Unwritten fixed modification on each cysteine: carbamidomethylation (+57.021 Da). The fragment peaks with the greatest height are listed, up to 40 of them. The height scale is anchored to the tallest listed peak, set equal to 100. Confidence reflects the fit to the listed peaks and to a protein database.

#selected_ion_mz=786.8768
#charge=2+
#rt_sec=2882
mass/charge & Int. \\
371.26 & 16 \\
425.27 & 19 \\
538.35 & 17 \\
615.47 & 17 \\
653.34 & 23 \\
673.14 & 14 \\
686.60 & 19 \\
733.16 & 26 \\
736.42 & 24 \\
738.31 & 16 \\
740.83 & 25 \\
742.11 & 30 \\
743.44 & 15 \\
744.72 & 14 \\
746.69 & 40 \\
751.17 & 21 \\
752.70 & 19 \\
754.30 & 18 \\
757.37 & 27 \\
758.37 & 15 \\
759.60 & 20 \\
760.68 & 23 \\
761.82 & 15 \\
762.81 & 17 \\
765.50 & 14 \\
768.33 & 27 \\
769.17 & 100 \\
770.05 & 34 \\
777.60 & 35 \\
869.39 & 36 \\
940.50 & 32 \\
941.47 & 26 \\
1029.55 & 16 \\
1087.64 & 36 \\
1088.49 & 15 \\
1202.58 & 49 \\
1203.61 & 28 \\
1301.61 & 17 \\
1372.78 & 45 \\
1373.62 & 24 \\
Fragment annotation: 1202.58 [y10] | 1372.78 [y12] | 1087.64 [y9] | 869.39 [y7] | 777.60 [p-H2O++] | 940.50 [y8] | 1203.61 [y10 iso1] | 1373.62 [y12 iso1] | 736.42 [y13++] | 653.34 [y5] | 425.27 [y3] | 615.47 [b6-H2O] | 538.35 [y4] | 1301.61 [y11] | 371.26 [b4] | 1088.49 [y9 iso1]
Best match: TVAVDFASEDIYDK
Confidence: secure
PTMs: none | Formula: C70H105N15O26 | Calculated mass: 1571.7355 Da | Precursor error: +2.2 ppm | Bonds covered: 10 of 13 | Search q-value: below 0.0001 | From protein: Very-long-chain 3-oxoacyl-CoA reductase (HSD17B12, A0A8C0MDV5) | Protein positions: 104-117 | Species: Canis lupus | Precursor neutral mass: 1571.739 Da

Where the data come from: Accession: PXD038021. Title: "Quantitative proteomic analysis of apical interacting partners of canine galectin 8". The sample was prepared from Canis lupus familiaris. Experimental condition: treatment: GST-galectin 8 pull-down; extract: apical biotinylation and two-step affinity purification. Protein digestion was performed with trypsin. The mass spectrometer used was LTQ Orbitrap Elite, with CID as the fragmentation method. MS2 resolution: low (0.5 m/z tolerance).